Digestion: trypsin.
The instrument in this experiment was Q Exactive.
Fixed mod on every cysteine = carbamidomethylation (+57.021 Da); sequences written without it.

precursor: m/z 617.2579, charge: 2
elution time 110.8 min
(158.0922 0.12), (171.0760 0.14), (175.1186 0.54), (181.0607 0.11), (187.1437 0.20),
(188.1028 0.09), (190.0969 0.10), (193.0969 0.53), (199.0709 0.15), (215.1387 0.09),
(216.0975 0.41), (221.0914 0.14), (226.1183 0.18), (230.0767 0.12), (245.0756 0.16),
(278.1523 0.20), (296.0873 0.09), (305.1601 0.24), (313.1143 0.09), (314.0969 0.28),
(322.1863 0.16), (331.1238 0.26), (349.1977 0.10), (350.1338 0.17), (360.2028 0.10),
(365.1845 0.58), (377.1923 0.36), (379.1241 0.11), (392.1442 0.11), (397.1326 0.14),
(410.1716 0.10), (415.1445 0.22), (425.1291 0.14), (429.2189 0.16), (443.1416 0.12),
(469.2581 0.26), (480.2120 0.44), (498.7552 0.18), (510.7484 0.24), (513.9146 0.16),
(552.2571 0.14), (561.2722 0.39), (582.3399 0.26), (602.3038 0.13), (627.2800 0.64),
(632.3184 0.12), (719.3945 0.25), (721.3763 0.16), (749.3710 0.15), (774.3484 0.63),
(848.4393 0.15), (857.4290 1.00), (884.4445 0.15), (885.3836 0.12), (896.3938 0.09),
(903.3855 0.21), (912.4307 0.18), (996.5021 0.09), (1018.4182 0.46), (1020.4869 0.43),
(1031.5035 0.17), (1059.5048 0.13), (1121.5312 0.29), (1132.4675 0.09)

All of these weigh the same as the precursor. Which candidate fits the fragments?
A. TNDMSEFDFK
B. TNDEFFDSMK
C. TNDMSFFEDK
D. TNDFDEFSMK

B. Ion matches (b and y): 5 for A, 10 for B, 5 for C and 7 for D.

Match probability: 99%
Fragment matches:
278.1523 y2
365.1845 y3
480.2120 y4
627.2800 y5
774.3484 y6
903.3855 y7
1018.4182 y8
1132.4675 y9
216.0975 b2
331.1238 b3
885.3836 y7-H2O
199.0709 b2-NH3
313.1143 b3-H2O
314.0969 b3-NH3
443.1416 b4-NH3
188.1028 a2
350.1338 int FDS
392.1442 int DEF
410.1716 int FFD
Probable co-eluting peptide: GYRPQFYFR, 2+, precursor 617.31. Ions: y1 175.1186, b2 221.0914, y2 322.1863, b3 377.1923, b5 602.3038, y4 632.3184, b6 749.3710, y6 857.4290, b7 912.4307, b8 1059.5048